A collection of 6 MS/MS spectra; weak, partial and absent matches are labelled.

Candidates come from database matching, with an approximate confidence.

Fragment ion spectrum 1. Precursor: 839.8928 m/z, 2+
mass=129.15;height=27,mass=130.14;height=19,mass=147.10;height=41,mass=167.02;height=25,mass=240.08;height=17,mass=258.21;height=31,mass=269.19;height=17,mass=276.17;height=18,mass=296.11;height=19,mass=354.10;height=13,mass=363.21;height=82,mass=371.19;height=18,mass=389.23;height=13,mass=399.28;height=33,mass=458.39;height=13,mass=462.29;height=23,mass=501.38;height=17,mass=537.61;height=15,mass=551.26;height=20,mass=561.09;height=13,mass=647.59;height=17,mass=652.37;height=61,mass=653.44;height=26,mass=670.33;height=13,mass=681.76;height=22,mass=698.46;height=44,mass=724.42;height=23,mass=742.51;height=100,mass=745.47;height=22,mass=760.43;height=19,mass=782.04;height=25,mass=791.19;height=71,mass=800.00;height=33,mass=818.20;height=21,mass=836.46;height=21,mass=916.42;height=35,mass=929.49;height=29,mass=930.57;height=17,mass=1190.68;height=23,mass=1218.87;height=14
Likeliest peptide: AGGGRPSS(ph)PSPSVVSEK [0.50]; alternatively AGGGRPSSPS(ph)PSVVSEK [0.30]; alternatively AGGGRPS(ph)SPSPSVVSEK [0.15]
From protein: Calcium-dependent secretion activator 1 (Cadps, Q80TJ1)
Position in protein: 82-98
Peak assignments, taking the likeliest candidate:
mass=129.15;height=27 = b_2 or y_1-H2O,mass=130.14;height=19 = n/a,mass=147.10;height=41 = y_1,mass=167.02;height=25 = n/a,mass=240.08;height=17 = n/a,mass=258.21;height=31 = y_2-H2O,mass=269.19;height=17 = n/a,mass=276.17;height=18 = y_2,mass=296.11;height=19 = n/a,mass=354.10;height=13 = n/a,mass=363.21;height=82 = y_3,mass=371.19;height=18 = a_5,mass=389.23;height=13 = n/a,mass=399.28;height=33 = b_5,mass=458.39;height=13 = n/a,mass=462.29;height=23 = y_4,mass=501.38;height=17 = n/a,mass=537.61;height=15 = n/a,mass=551.26;height=20 = n/a,mass=561.09;height=13 = n/a,mass=647.59;height=17 = n/a,mass=652.37;height=61 = b_8-H3PO4,mass=653.44;height=26 = b_8-H3PO4 13C,mass=670.33;height=13 = n/a,mass=681.76;height=22 = n/a,mass=698.46;height=44 = y_14-H3PO4(2+),mass=724.42;height=23 = n/a,mass=742.51;height=100 = n/a,mass=745.47;height=22 = y_7,mass=760.43;height=19 = n/a,mass=782.04;height=25 = n/a,mass=791.19;height=71 = p-H3PO4(2+),mass=800.00;height=33 = n/a,mass=818.20;height=21 = n/a,mass=836.46;height=21 = b_10-H3PO4,mass=916.42;height=35 = b_10-H2O,mass=929.49;height=29 = y_9,mass=930.57;height=17 = y_9 13C,mass=1190.68;height=23 = n/a,mass=1218.87;height=14 = n/a

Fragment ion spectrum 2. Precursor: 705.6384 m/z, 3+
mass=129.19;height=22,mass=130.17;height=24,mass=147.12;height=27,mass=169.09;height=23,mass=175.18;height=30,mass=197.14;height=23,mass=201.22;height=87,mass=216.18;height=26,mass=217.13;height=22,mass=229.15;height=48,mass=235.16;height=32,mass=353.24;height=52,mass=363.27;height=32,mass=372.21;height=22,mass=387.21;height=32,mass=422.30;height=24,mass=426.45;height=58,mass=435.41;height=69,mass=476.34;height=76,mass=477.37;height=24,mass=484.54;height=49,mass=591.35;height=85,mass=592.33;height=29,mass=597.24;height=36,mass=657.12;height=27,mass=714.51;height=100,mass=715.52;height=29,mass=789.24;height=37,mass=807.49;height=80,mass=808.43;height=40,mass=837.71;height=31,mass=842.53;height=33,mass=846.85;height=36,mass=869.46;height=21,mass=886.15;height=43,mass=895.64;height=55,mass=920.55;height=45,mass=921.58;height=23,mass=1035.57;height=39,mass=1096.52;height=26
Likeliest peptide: VEPPHSS(ph)HEDLTDDLSTR [0.65]; alternatively VEPPHS(ph)SHEDLTDDLSTR [0.35]
From protein: Transmembrane protein 94 (Tmem94, Q7TSH8)
Position in protein: 439-456
Peak assignments, taking the likeliest candidate:
mass=129.19;height=22 = n/a,mass=130.17;height=24 = n/a,mass=147.12;height=27 = n/a,mass=169.09;height=23 = n/a,mass=175.18;height=30 = y_1,mass=197.14;height=23 = n/a,mass=201.22;height=87 = a_2,mass=216.18;height=26 = n/a,mass=217.13;height=22 = n/a,mass=229.15;height=48 = b_2,mass=235.16;height=32 = n/a,mass=353.24;height=52 = n/a,mass=363.27;height=32 = y_3,mass=372.21;height=22 = n/a,mass=387.21;height=32 = n/a,mass=422.30;height=24 = n/a,mass=426.45;height=58 = n/a,mass=435.41;height=69 = n/a,mass=476.34;height=76 = y_4,mass=477.37;height=24 = y_4 13C,mass=484.54;height=49 = n/a,mass=591.35;height=85 = y_5,mass=592.33;height=29 = y_5 13C,mass=597.24;height=36 = n/a,mass=657.12;height=27 = n/a,mass=714.51;height=100 = n/a,mass=715.52;height=29 = n/a,mass=789.24;height=37 = n/a,mass=807.49;height=80 = y_7,mass=808.43;height=40 = y_7 13C,mass=837.71;height=31 = n/a,mass=842.53;height=33 = n/a,mass=846.85;height=36 = y_14(2+),mass=869.46;height=21 = n/a,mass=886.15;height=43 = n/a,mass=895.64;height=55 = y_15(2+),mass=920.55;height=45 = y_8,mass=921.58;height=23 = y_8 13C,mass=1035.57;height=39 = y_9,mass=1096.52;height=26 = n/a

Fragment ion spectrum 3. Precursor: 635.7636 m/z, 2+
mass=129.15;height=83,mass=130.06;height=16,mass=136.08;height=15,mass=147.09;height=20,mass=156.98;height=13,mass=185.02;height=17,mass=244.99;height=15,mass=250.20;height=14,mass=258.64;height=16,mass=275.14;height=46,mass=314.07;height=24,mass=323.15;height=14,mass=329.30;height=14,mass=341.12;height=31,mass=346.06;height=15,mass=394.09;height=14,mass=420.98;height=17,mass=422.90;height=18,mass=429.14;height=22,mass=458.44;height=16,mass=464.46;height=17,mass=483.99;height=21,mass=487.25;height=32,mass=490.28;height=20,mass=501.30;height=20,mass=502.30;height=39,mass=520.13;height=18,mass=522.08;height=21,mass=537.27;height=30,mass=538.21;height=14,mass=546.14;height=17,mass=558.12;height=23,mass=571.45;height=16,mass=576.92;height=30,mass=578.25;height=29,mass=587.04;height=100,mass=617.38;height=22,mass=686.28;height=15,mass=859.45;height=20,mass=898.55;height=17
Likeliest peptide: S(ph)DEDEKPDKK [0.99]
Elemental formula: C48H80N13O25P
Calculated mass: 1269.5126 Da
Error: +0.0 ppm
From protein: Transcription elongation factor A protein-like 3 (Tceal3, Q8R0A5)
Position in protein: 30-39
Peak assignments:
mass=129.15;height=83 = y_1-H2O,mass=130.06;height=16 = n/a,mass=136.08;height=15 = n/a,mass=147.09;height=20 = y_1,mass=156.98;height=13 = n/a,mass=185.02;height=17 = b_2-H3PO4,mass=244.99;height=15 = n/a,mass=250.20;height=14 = n/a,mass=258.64;height=16 = n/a,mass=275.14;height=46 = y_2,mass=314.07;height=24 = b_3-H3PO4,mass=323.15;height=14 = n/a,mass=329.30;height=14 = n/a,mass=341.12;height=31 = n/a,mass=346.06;height=15 = n/a,mass=394.09;height=14 = b_3-H2O,mass=420.98;height=17 = n/a,mass=422.90;height=18 = n/a,mass=429.14;height=22 = b_4-H3PO4,mass=458.44;height=16 = n/a,mass=464.46;height=17 = n/a,mass=483.99;height=21 = n/a,mass=487.25;height=32 = y_4,mass=490.28;height=20 = n/a,mass=501.30;height=20 = n/a,mass=502.30;height=39 = n/a,mass=520.13;height=18 = n/a,mass=522.08;height=21 = n/a,mass=537.27;height=30 = n/a,mass=538.21;height=14 = n/a,mass=546.14;height=17 = n/a,mass=558.12;height=23 = b_5-H3PO4,mass=571.45;height=16 = n/a,mass=576.92;height=30 = n/a,mass=578.25;height=29 = n/a,mass=587.04;height=100 = p-H3PO4(2+),mass=617.38;height=22 = n/a,mass=686.28;height=15 = b_6-H3PO4,mass=859.45;height=20 = y_7,mass=898.55;height=17 = n/a

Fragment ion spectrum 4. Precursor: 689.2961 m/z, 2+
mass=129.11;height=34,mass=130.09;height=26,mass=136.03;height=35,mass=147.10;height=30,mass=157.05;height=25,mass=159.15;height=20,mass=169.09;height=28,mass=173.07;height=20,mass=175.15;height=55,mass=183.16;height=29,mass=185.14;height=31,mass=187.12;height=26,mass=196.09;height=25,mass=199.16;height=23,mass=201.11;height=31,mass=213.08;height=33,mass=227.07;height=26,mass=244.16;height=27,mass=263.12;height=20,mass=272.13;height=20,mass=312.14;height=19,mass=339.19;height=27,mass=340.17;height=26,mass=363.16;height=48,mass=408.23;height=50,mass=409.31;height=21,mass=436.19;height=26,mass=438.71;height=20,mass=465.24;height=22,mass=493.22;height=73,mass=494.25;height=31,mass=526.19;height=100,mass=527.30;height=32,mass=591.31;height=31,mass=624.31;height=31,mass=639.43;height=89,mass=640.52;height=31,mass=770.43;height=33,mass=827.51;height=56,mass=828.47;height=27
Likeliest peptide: QTGS(ph)PGMIYSTR [0.95]
Elemental formula: C54H89N16O22PS
Calculated mass: 1376.5796 Da
Error: -1.4 ppm
From protein: Voltage-gated potassium channel subunit beta-2 (Kcnab2, P62482)
Position in protein: 17-28
Peak assignments:
mass=129.11;height=34 = n/a,mass=130.09;height=26 = n/a,mass=136.03;height=35 = imm Y,mass=147.10;height=30 = n/a,mass=157.05;height=25 = y_1-H2O,mass=159.15;height=20 = n/a,mass=169.09;height=28 = n/a,mass=173.07;height=20 = n/a,mass=175.15;height=55 = y_1,mass=183.16;height=29 = n/a,mass=185.14;height=31 = n/a,mass=187.12;height=26 = n/a,mass=196.09;height=25 = n/a,mass=199.16;height=23 = n/a,mass=201.11;height=31 = n/a,mass=213.08;height=33 = b_2-NH3,mass=227.07;height=26 = n/a,mass=244.16;height=27 = n/a,mass=263.12;height=20 = n/a,mass=272.13;height=20 = n/a,mass=312.14;height=19 = n/a,mass=339.19;height=27 = n/a,mass=340.17;height=26 = n/a,mass=363.16;height=48 = y_3,mass=408.23;height=50 = n/a,mass=409.31;height=21 = n/a,mass=436.19;height=26 = b_4-H2O,mass=438.71;height=20 = n/a,mass=465.24;height=22 = n/a,mass=493.22;height=73 = n/a,mass=494.25;height=31 = n/a,mass=526.19;height=100 = y_4,mass=527.30;height=32 = y_4 13C,mass=591.31;height=31 = n/a,mass=624.31;height=31 = n/a,mass=639.43;height=89 = y_5,mass=640.52;height=31 = n/a,mass=770.43;height=33 = y_6,mass=827.51;height=56 = y_7,mass=828.47;height=27 = y_7 13C

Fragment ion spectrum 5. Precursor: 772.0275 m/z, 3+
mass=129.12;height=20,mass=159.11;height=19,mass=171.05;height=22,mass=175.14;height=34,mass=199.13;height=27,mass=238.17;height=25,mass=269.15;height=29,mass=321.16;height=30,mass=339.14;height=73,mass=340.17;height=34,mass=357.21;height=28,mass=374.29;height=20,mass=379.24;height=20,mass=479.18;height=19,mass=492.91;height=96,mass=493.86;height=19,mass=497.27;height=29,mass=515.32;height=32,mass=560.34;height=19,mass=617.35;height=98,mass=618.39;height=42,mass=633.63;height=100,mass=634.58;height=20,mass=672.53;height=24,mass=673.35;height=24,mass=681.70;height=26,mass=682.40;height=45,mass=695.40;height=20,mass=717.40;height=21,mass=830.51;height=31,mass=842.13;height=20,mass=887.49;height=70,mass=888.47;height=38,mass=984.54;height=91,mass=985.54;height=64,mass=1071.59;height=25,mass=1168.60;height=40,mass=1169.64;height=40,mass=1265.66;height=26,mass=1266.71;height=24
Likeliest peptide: not identified

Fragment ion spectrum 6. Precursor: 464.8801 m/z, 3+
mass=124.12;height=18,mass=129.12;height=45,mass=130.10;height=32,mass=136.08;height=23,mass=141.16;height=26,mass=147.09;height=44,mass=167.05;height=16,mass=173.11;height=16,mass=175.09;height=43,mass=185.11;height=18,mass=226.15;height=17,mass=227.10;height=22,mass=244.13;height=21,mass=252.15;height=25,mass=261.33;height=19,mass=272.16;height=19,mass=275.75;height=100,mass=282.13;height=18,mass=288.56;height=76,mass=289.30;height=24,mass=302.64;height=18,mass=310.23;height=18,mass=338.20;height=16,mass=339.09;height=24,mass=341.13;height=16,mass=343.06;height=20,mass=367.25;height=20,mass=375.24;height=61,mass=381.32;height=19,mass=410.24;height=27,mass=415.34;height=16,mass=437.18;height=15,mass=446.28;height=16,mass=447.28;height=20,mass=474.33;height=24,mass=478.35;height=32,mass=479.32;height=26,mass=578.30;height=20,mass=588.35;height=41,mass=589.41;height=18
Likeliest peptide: HNSAS(ph)VENVSLR [0.95]; alternatively HNS(ph)ASVENVSLR [0.05]
Elemental formula: C53H90N19O23P
Calculated mass: 1391.6195 Da
Error: -0.7 ppm
From protein: Insulin receptor substrate 2 (Irs2, P81122)
Position in protein: 1161-1172
Peak assignments, taking the likeliest candidate:
mass=124.12;height=18 = n/a,mass=129.12;height=45 = n/a,mass=130.10;height=32 = n/a,mass=136.08;height=23 = n/a,mass=141.16;height=26 = n/a,mass=147.09;height=44 = n/a,mass=167.05;height=16 = n/a,mass=173.11;height=16 = n/a,mass=175.09;height=43 = y_1,mass=185.11;height=18 = n/a,mass=226.15;height=17 = n/a,mass=227.10;height=22 = n/a,mass=244.13;height=21 = n/a,mass=252.15;height=25 = b_2,mass=261.33;height=19 = n/a,mass=272.16;height=19 = n/a,mass=275.75;height=100 = n/a,mass=282.13;height=18 = n/a,mass=288.56;height=76 = n/a,mass=289.30;height=24 = b_5(2+),mass=302.64;height=18 = n/a,mass=310.23;height=18 = n/a,mass=338.20;height=16 = n/a,mass=339.09;height=24 = b_3 or b_6(2+),mass=341.13;height=16 = n/a,mass=343.06;height=20 = n/a,mass=367.25;height=20 = n/a,mass=375.24;height=61 = y_3,mass=381.32;height=19 = n/a,mass=410.24;height=27 = b_4,mass=415.34;height=16 = n/a,mass=437.18;height=15 = n/a,mass=446.28;height=16 = n/a,mass=447.28;height=20 = n/a,mass=474.33;height=24 = y_4,mass=478.35;height=32 = n/a,mass=479.32;height=26 = n/a,mass=578.30;height=20 = b_6-H3PO4,mass=588.35;height=41 = y_5,mass=589.41;height=18 = y_5 13C

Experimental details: Material from Mus musculus was analysed. Spectra from Orbitrap Fusion Lumos. Fragment tolerance: 0.5 m/z.